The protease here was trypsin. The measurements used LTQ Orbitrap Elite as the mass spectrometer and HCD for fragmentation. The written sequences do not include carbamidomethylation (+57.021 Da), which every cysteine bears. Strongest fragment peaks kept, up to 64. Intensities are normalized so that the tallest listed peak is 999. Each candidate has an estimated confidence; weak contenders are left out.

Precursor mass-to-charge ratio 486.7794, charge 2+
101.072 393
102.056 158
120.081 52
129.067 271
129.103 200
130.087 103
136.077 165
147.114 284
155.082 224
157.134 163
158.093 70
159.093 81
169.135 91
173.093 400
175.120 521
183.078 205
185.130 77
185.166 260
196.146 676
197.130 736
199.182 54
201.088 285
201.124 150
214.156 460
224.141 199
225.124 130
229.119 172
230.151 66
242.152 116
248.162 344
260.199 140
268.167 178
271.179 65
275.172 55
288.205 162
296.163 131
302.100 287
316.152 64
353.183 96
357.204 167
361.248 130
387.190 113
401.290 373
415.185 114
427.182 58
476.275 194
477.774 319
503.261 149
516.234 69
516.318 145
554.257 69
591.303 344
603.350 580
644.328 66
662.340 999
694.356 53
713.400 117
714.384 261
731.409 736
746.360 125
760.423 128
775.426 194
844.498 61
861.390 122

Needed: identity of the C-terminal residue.
R (arginine).

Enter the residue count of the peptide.
8 amino acid residues.

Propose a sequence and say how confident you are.
QIQSDLIR (99%)

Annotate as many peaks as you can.
- 175.120: y1+
- 288.205: y2+
- 401.290: y3+
- 516.318: y4+
- 603.350: y5+
- 731.409: y6+
- 844.498: y7+
- 242.152: b2+
- 158.093: y1-NH3+
- 271.179: y2-NH3+
- 713.400: y6-H2O+
- 714.384: y6-NH3+
- 357.204: y6-H2O++
- 224.141: b2-H2O+
- 225.124: b2-NH3+
- 353.183: b3-NH3+
- 554.257: b5-H2O+
- 101.072: a1+
- 214.156: a2+
- 477.774: p-H2O++
- 316.152: internal SDL

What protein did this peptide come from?
Carboxymuconolactone decarboxylase-like domain-containing protein (CAALFM_C111890WA, Q5A3J2), residues 220 to 227.